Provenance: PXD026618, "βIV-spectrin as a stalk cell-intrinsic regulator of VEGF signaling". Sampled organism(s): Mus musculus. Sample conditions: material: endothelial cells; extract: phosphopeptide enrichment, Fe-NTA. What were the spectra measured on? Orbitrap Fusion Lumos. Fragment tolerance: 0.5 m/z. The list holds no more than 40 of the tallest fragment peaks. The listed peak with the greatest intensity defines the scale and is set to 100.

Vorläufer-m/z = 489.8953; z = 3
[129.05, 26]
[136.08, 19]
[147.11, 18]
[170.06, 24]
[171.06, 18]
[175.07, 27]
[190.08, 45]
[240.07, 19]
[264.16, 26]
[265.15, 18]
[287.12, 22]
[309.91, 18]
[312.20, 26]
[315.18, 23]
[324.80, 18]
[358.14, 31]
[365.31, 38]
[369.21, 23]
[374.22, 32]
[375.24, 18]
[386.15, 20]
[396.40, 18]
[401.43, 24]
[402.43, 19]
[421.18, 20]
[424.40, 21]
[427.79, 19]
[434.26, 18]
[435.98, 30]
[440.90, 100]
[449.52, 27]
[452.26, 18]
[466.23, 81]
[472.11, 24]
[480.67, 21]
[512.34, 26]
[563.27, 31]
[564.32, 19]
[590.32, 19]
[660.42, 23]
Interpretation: (ac)-M(ox)EKPPS(ph)PPPPPR, probability 98%
Calculated monoisotopic mass: 1466.6629 Da; Error: +0.8 ppm; Share of listed intensity explained: 25%; Measured neutral mass: 1466.664 Da
Assignments: 466.23 is y4, 190.08 is b1, 365.31 is y7-H3PO4²⁺, 563.27 is y5, 175.07 is y1, 660.42 is y6, 369.21 is y3